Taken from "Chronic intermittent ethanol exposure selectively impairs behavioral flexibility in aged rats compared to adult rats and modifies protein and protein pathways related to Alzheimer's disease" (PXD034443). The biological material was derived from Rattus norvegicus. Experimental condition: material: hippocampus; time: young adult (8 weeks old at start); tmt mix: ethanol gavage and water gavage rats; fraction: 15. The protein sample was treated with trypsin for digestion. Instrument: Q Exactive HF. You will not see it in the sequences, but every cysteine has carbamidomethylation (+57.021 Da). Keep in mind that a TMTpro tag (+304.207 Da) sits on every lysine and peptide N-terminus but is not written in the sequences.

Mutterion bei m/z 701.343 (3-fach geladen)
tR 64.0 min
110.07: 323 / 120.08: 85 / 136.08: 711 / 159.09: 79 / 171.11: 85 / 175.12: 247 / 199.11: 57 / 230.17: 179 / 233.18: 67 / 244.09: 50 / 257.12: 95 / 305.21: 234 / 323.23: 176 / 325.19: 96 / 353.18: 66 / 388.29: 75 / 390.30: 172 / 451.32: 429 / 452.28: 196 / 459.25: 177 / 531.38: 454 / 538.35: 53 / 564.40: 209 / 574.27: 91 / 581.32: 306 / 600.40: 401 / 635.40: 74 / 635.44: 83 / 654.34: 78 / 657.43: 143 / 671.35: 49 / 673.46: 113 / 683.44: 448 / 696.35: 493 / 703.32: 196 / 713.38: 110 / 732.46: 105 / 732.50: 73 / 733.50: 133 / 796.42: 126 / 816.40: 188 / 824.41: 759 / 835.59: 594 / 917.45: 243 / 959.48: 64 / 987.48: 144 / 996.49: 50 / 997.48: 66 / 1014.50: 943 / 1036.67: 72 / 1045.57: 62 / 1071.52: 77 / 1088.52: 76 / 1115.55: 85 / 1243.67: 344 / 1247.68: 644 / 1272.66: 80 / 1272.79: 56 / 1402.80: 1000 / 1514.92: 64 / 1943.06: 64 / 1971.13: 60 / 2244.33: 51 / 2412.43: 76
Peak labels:
m/z 175.12: y1+ +R
m/z 459.25: y3+ +FH
m/z 574.27: y4+ +D
m/z 703.32: y5+ +E
m/z 816.40: y6+ +I
m/z 917.45: y7+ +T
m/z 1014.50: y8+ +P
m/z 1115.55: y9+ +T
m/z 452.28: b1+ +F
m/z 581.32: b2+ +E
m/z 696.35: b3+ +D
m/z 824.41: b4+ +Q
m/z 987.48: b5+ +Y
m/z 1088.52: b6+ +T
m/z 996.49: y8-H2O+
m/z 997.48: y8-NH3+
m/z 796.42: a4+
m/z 959.48: a5+
m/z 171.11: internal TP-CO
m/z 199.11: internal TP
m/z 244.09: internal DQ
m/z 110.07: Imm-H
m/z 120.08: Imm-F
m/z 136.08: Imm-Y
m/z 305.21: cleaved tag
Proposed sequence: FEDQYTPTIEDFHR (firm)
Modified residues: only the fixed ones
Molecular formula: C89[13C]7H137N21[15N]2O30
Intensity explained: 45%
Cleavages seen: 12 of 13
From protein: GTP-binding protein Rhes (Rasd2, P63033)
Position in protein: 44-57
Order not fixed by the main ion series: F12-H13